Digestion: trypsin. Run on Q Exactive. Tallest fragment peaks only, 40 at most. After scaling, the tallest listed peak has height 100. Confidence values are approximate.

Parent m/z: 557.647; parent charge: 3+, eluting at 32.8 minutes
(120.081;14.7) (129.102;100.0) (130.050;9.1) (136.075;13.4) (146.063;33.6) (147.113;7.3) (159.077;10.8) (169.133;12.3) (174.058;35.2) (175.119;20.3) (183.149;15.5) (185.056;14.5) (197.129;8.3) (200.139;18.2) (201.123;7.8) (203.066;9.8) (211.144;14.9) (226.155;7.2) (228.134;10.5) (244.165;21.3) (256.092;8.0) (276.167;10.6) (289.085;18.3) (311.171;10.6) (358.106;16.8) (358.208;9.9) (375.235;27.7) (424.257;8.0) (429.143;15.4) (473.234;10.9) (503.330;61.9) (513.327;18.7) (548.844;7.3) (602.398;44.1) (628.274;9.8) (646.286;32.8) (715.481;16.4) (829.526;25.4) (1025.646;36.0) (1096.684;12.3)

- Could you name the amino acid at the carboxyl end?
  It is arginine (R).

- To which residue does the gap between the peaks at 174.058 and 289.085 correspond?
  The match is aspartate (D): gap 115.027, residue mass 115.027.

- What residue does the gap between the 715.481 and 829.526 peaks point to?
  Observed difference: 114.045. Matching residue: asparagine (N). Residue mass: 114.043.

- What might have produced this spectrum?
  [Acetyl]-MDSAKAPVNLVKVTR
Estimated confidence: confident

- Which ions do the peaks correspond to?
    146.063 a1
  159.077 SA internal
  169.133 PV-CO internal
  174.058 b1
  175.119 y1
  185.056 DS-H2O internal
  197.129 PV internal
  200.139 AK internal
  201.123 VT internal
  203.066 DS internal
  228.134 NL internal
  276.167 y2
  289.085 b2
  311.171 PVN internal
  358.106 b3-H2O
  358.208 y3-NH3
  375.235 y3
  424.257 PVNL internal
  429.143 b4-H2O
  503.330 y4
  513.327 y9^2
  548.844 y10^2
  602.398 y5
  628.274 b6-H2O
  646.286 b6
  715.481 y6
  829.526 y7
  1025.646 y9
  1096.684 y10

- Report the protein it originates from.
  Ribosomal protein S28e (AA0117_g1710, A0A177DAL7, Alternaria alternata), residues 1 to 15.

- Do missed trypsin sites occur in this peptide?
  Missed sites: 2, after K5 and K12.

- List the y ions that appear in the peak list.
  y1, y2, y3, y4, y5, y6, y7, y9 and y10.

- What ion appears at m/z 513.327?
  Assignment for m/z 513.327: y9^2, i.e. the last 9 residues (PVNLVKVTR), charge 2+.